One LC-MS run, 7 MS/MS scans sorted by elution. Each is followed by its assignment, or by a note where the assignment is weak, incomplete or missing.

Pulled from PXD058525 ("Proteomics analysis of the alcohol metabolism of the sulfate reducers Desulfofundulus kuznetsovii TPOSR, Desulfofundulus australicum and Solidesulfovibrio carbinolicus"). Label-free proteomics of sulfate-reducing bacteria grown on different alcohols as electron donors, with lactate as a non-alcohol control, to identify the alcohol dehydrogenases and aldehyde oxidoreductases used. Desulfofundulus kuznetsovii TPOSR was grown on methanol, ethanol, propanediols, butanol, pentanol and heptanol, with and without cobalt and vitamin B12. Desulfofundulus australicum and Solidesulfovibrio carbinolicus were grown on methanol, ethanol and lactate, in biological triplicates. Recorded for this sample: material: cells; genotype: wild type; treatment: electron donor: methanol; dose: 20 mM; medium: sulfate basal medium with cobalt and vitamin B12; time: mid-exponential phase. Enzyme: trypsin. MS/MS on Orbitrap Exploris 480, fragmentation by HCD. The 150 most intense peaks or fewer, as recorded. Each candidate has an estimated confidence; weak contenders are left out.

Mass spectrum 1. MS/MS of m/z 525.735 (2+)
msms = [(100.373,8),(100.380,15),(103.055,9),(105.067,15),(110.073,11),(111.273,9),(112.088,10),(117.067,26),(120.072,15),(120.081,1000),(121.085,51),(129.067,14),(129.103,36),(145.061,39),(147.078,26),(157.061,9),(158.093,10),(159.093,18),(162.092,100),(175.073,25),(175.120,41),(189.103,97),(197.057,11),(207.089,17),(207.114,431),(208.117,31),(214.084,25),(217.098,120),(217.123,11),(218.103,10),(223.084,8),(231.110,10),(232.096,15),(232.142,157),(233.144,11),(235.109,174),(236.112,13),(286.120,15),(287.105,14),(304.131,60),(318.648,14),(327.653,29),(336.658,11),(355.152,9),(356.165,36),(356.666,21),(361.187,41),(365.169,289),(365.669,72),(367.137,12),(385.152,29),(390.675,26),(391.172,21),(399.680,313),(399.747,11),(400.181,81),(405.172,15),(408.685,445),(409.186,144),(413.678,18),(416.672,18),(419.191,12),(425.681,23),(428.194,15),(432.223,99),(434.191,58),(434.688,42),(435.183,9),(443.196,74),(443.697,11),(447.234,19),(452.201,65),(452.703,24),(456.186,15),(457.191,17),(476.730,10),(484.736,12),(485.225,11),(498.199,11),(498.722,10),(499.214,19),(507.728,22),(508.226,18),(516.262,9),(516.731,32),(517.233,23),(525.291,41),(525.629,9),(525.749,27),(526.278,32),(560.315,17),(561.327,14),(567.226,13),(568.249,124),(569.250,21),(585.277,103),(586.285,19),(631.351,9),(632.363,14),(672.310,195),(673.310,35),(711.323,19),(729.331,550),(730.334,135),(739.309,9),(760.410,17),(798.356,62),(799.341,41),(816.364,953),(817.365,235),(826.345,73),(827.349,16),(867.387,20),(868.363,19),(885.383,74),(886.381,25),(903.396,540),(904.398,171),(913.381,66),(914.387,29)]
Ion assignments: 110.073 (imm. H) | 112.088 (imm. R-NH3) | 117.067 (SG-CO internal) | 120.081 (imm. F) | 121.085 (imm. F iso1) | 145.061 (SG internal) | 147.078 (SS-CO internal) | 157.061 (SS-H2O internal) | 158.093 (y1-NH3) | 175.073 (SS internal) | 175.120 (y1) | 207.114 (a2) | 208.117 (a2 iso1) | 214.084 (SSG-H2O internal) | 217.098 (b2-H2O) | 218.103 (b2-H2O iso1) | 232.096 (SSG internal) | 232.142 (y2) | 233.144 (y2 iso1) | 235.109 (b2) | 236.112 (b2 iso1) | 304.131 (b3-H2O) | 327.653 (y6-H2O^2) | 336.658 (y6^2) | 356.165 (y7-H2O^2) | 356.666 (y7-H2O^2 iso1) | 361.187 (y3) | 365.169 (y7^2) | 365.669 (y7^2 iso1) | 385.152 (SGSH(ox) internal) | 399.680 (y8-H2O^2) | 400.181 (y8-H2O^2 iso1) | 408.685 (y8^2) | 409.186 (y8^2 iso1) | 432.223 (y4) | 443.196 (y9-H2O^2) | 443.697 (y9-H2O^2 iso1) | 452.201 (y9^2) | 452.703 (y9^2 iso1) | 516.731 (p-H2O^2) | 517.233 (p-H2O^2 iso1) | 568.249 (y5-NH3) | 569.250 (y5-NH3 iso1) | 585.277 (y5) | 586.285 (y5 iso1) | 672.310 (y6) | 673.310 (y6 iso1) | 711.323 (y7-H2O) | 729.331 (y7) | 730.334 (y7 iso1) | 798.356 (y8-H2O) | 799.341 (y8-NH3) | 816.364 (y8) | 817.365 (y8 iso1) | 885.383 (y9-H2O) | 886.381 (y9-H2O iso1) | 903.396 (y9) | 904.398 (y9 iso1)
Best hit: FSSGSH(ox)AEGR (0.90)
Mods: oxidation on H6 | Bonds covered: 9 of 9 | Protein match: Adenylyl-sulfate reductase subunit alpha (aprA, A0A4P6HRV0)

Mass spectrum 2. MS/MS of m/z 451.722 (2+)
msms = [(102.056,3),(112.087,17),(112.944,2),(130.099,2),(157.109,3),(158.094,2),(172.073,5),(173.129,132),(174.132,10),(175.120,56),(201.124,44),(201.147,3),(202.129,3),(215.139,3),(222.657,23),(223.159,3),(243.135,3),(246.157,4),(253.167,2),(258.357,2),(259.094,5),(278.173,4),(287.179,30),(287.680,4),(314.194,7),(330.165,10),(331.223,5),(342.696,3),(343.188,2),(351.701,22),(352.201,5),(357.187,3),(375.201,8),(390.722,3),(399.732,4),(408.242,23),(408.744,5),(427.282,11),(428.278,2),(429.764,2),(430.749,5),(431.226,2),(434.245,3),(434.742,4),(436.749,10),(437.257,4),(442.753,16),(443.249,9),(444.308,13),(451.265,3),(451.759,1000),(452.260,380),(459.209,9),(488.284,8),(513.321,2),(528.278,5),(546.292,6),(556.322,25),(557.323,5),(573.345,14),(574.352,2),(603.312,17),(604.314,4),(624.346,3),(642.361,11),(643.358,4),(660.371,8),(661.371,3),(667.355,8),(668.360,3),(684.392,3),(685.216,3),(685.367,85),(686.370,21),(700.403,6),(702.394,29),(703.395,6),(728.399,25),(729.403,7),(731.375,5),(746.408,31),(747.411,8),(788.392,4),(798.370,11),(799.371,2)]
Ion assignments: 102.056 (imm. E) | 112.087 (imm. R-NH3) | 157.109 (y1-H2O) | 158.094 (y1-NH3) | 172.073 (b2) | 175.120 (y1) | 246.157 (y2) | 357.187 (y3-H2O) | 375.201 (y3) | 488.284 (y4) | 603.312 (y5) | 604.314 (y5 iso1) | 731.375 (y6) | 788.392 (y7)
Best hit: NGQDIEAR (0.90)
Mods: none | Bonds covered: 7 of 7 | Protein match: L-threonine dehydrogenase (C3Y92_00550, A0A4P6HFU0)

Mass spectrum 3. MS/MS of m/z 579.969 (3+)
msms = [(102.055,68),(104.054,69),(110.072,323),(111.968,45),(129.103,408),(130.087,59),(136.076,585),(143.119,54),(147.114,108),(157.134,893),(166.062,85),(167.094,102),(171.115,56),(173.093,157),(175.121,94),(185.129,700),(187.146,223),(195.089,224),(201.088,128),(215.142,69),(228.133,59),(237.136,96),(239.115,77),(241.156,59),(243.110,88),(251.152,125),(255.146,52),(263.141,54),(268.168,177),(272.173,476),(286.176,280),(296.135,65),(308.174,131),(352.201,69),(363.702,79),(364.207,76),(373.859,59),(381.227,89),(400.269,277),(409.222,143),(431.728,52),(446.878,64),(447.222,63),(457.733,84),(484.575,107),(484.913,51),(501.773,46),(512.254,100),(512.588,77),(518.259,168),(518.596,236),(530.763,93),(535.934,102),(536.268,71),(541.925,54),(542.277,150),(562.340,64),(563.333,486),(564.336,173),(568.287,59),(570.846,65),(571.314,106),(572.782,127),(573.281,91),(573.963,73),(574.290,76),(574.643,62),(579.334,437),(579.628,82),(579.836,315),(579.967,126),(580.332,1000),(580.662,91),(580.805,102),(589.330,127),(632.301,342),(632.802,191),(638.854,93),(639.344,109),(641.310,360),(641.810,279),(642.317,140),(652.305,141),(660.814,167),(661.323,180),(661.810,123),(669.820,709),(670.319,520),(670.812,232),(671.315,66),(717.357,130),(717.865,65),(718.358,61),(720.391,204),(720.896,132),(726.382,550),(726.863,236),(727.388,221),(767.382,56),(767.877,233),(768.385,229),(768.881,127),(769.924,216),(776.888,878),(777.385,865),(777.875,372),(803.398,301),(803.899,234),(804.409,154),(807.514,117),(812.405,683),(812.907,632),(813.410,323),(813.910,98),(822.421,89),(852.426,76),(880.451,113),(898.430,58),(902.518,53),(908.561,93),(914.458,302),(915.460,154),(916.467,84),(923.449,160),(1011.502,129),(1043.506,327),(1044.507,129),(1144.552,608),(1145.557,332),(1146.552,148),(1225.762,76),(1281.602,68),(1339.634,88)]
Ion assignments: 102.055 (imm. E) | 104.054 (imm. M) | 110.072 (imm. H) | 136.076 (imm. Y) | 143.119 (LG-CO internal) | 157.134 (a2) | 167.094 (GH-CO internal) | 171.115 (LG internal) | 173.093 (AT internal) | 175.121 (y1) | 185.129 (b2) | 187.146 (TL-CO internal) | 195.089 (GH internal) | 215.142 (TL internal) | 239.115 (HT internal) | 255.146 (y2-NH3) | 268.168 (b3-H2O) | 272.173 (y2) | 286.176 (b3) | 296.135 (GHT internal) | 308.174 (LGH internal) | 363.702 (y5^2) | 364.207 (y5^2 iso1) | 400.269 (y3) | 409.222 (TLGH internal) | 431.728 (b9-H2O^2) | 457.733 (y7^2) | 484.575 (y12^3) | 484.913 (y12^3 iso1) | 518.259 (y13^3) | 518.596 (y13^3 iso1) | 563.333 (y4) | 564.336 (y4 iso1) | 572.782 (y9^2) | 573.281 (y9^2 iso1) | 573.963 (p-NH3^3) | 632.301 (y10-H2O^2) | 632.802 (y10-H2O^2 iso1) | 641.310 (y10^2) | 641.810 (y10^2 iso1) | 642.317 (y10^2 iso2) | 660.814 (y11-H2O^2) | 669.820 (y11^2) | 670.319 (y11^2 iso1) | 717.357 (y12-H2O^2) | 767.877 (y13-H2O^2) | 768.385 (y13-H2O^2 iso1) | 768.881 (y13-H2O^2 iso2) | 776.888 (y13^2) | 777.385 (y13^2 iso1) | 803.398 (y14-H2O^2) | 803.899 (y14-H2O^2 iso1) | 812.405 (y14^2) | 812.907 (y14^2 iso1) | 813.410 (y14^2 iso2) | 813.910 (y14^2 iso3) | 880.451 (b9) | 914.458 (y7) | 915.460 (y7 iso1) | 916.467 (y7 iso2) | 1011.502 (b10) | 1043.506 (y8) | 1044.507 (y8 iso1) | 1144.552 (y9) | 1145.557 (y9 iso1) | 1146.552 (y9 iso2) | 1281.602 (y10)
Best hit: LATLGHTEGMYYKPR with an M+1 precursor (0.99)
Mods: none | Bonds covered: 14 of 14 | Protein match: DNA polymerase III subunit alpha (C3Y92_14240, A0A4P6I372)

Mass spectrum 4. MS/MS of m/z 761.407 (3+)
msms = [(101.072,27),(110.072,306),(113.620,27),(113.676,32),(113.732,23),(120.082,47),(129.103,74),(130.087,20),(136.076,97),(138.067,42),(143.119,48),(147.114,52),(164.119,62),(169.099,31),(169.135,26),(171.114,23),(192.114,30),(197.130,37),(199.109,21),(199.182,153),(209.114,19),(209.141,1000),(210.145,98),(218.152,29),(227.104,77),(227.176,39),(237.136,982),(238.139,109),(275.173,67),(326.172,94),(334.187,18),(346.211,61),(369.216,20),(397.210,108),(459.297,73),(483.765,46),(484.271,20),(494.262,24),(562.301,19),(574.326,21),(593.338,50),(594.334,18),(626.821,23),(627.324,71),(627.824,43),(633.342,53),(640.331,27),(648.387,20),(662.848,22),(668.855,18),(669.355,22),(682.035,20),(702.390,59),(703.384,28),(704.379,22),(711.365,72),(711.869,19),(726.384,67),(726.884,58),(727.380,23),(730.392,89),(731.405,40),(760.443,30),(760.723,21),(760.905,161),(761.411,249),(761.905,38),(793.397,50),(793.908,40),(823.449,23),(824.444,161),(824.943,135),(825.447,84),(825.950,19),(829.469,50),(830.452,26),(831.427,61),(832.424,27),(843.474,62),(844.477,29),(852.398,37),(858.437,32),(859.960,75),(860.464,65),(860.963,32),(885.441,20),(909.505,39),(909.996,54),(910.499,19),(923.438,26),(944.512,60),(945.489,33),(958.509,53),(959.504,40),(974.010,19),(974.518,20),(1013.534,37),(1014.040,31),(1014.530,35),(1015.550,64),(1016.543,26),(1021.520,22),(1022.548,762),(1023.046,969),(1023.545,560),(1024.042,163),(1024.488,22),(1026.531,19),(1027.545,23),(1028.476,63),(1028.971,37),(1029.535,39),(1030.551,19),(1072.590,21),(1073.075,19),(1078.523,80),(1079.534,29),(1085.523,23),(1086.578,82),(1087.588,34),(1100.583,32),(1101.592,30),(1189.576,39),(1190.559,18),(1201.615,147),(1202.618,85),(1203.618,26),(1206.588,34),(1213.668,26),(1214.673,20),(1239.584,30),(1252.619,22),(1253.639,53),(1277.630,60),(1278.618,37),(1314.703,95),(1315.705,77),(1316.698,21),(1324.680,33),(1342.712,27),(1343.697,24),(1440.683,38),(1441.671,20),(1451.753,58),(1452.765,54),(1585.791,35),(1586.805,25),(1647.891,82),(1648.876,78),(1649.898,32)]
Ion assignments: 101.072 (imm. Q) | 110.072 (imm. H) | 129.103 (y1-H2O) | 130.087 (y1-NH3) | 143.119 (VA-CO internal) | 147.114 (y1) | 169.099 (AP internal) | 169.135 (VP-CO internal) | 171.114 (VA internal) | 197.130 (VP internal) | 199.109 (PE-CO internal) | 209.141 (a2) | 210.145 (a2 iso1) | 218.152 (y2) | 227.104 (PE internal) | 237.136 (b2) | 238.139 (b2 iso1) | 275.173 (y3) | 326.172 (VPE internal) | 334.187 (b3) | 346.211 (y4) | 397.210 (PEVA internal) | 459.297 (y5) | 483.765 (b9^2) | 484.271 (b9^2 iso1) | 494.262 (PEVAP internal) | 562.301 (b5) | 574.326 (y6) | 593.338 (PEVAPV internal) | 633.342 (b6) | 668.855 (b13^2) | 669.355 (b13^2 iso1) | 682.035 (y20^3) | 702.390 (y7) | 726.384 (y14^2) | 726.884 (y14^2 iso1) | 727.380 (y14^2 iso2) | 730.392 (b7) | 824.444 (y16^2) | 824.943 (y16^2 iso1) | 825.447 (y16^2 iso2) | 825.950 (y16^2 iso3) | 829.469 (b8) | 831.427 (y8) | 832.424 (y8 iso1) | 859.960 (y17^2) | 860.464 (y17^2 iso1) | 860.963 (y17^2 iso2) | 909.505 (y18^2) | 944.512 (y9) | 974.010 (y19^2) | 974.518 (y19^2 iso1) | 1013.534 (y20-H2O^2) | 1014.040 (y20-H2O^2 iso1) | 1015.550 (y10) | 1022.548 (y20^2) | 1023.046 (y20^2 iso1) | 1023.545 (y20^2 iso2) | 1024.042 (y20^2 iso3) | 1086.578 (y11) | 1087.588 (y11 iso1) | 1201.615 (y12) | 1202.618 (y12 iso1) | 1203.618 (y12 iso2) | 1314.703 (y13) | 1315.705 (y13 iso1) | 1316.698 (y13 iso2) | 1451.753 (y14) | 1452.765 (y14 iso1) | 1647.891 (y16)
Best hit: HVPEVAPVHLDAALEQDLAGAK with an M+2 precursor (0.99)
Mods: none | Bonds covered: 20 of 21 | Protein match: Lipoprotein (C3Y92_10755, A0A4P6HM36)

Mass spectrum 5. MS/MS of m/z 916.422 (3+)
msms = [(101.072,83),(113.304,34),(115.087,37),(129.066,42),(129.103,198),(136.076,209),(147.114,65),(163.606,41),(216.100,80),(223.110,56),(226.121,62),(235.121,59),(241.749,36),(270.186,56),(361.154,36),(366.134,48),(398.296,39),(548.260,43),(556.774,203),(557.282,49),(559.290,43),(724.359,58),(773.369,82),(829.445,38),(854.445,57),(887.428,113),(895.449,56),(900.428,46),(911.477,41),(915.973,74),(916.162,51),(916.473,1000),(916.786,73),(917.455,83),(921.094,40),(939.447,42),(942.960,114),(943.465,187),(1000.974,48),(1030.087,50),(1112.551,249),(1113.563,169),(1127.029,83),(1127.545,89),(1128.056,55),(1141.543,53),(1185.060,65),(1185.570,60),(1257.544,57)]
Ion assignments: 101.072 (a2) | 129.066 (b2) | 129.103 (y1-H2O) | 136.076 (imm. Y) | 147.114 (y1) | 216.100 (b3) | 226.121 (PQ internal) | 235.121 (PH internal) | 361.154 (b4-H2O) | 548.260 (y10-NH3^2) | 556.774 (y10^2) | 724.359 (y7) | 773.369 (PHYFEV internal) | 887.428 (y8) | 942.960 (y16^2) | 943.465 (y16^2 iso1) | 1112.551 (y10) | 1113.563 (y10 iso1) | 1127.029 (y20^2) | 1257.544 (y22-NH3^2)
Best hit: GASYDGPVDPHYFEVPQYSFTGNAK with an M+1 precursor (0.90)
Mods: none | Bonds covered: 8 of 24 | Protein match: AlgX/AlgJ SGNH hydrolase-like domain-containing protein (C3Y92_10845, A0A4V0YQW2)

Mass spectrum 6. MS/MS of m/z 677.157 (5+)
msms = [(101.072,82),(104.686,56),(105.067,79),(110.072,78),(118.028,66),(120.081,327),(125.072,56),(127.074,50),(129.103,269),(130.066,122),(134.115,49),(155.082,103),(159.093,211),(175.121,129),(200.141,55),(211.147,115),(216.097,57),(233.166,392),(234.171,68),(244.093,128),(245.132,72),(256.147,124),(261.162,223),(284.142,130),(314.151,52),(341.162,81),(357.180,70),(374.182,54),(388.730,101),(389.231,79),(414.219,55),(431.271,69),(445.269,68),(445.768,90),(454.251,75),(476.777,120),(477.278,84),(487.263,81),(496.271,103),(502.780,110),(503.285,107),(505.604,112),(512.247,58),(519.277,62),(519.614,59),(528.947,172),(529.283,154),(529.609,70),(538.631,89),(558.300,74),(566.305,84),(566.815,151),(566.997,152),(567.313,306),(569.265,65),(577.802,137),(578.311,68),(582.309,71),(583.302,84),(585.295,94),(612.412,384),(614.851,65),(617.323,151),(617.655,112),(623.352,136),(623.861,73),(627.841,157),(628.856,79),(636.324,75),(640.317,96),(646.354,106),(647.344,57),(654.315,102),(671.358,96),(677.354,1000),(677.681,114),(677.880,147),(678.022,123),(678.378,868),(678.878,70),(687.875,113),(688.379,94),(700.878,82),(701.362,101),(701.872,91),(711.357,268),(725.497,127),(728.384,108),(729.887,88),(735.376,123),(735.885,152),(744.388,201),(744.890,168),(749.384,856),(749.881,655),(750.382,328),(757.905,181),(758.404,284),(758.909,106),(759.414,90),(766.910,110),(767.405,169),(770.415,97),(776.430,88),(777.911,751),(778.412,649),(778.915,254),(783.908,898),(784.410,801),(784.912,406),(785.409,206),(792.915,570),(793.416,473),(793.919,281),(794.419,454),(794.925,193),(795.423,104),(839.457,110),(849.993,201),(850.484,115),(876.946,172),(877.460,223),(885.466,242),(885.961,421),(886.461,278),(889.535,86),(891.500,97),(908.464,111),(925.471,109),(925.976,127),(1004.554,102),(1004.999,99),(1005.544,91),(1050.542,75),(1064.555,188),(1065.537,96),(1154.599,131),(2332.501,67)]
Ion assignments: none made
Best hit: no peptide assigned

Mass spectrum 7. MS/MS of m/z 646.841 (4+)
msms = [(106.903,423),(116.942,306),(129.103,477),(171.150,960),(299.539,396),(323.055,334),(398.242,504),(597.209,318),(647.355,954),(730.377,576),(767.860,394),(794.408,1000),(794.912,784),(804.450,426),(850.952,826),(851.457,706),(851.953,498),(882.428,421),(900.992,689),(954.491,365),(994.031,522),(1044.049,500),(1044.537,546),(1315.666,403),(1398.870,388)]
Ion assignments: 129.103 (y1-H2O) | 171.150 (a2) | 398.242 (y4) | 794.408 (y15^2) | 794.912 (y15^2 iso1) | 850.952 (y16^2) | 851.457 (y16^2 iso1) | 851.953 (y16^2 iso2) | 1044.049 (y20^2)
Best hit: VVNGQTGEVLEDAALVLQAQLPPGK plus a calcium ion in place of two protons (+37.947 Da), site not determined (0.40)